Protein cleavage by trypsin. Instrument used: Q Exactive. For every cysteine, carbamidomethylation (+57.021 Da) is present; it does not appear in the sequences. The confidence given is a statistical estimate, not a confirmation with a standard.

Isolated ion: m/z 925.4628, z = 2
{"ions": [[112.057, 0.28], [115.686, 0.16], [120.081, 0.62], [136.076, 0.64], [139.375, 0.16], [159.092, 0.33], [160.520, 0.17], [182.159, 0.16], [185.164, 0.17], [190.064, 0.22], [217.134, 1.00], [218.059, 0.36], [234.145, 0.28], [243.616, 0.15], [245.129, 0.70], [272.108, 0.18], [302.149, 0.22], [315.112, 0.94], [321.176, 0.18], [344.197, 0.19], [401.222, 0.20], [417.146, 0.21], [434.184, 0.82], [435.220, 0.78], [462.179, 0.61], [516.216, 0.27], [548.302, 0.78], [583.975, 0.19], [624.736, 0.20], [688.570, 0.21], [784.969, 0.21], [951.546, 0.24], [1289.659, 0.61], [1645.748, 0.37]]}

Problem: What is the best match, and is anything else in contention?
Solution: CGPFVLLDDWVINSSK
How sure: 99%

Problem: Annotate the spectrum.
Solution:
217.13	int. PF-28
315.11	b3
434.18	a4
548.30	y5
435.22	y4
245.13	int. PF
120.08	imm. F
1289.66	y11
462.18	b4
218.06	b2
159.09	imm. W
234.15	y2
190.06	a2
302.15	int. GPF
344.20	int. PFV
321.18	y3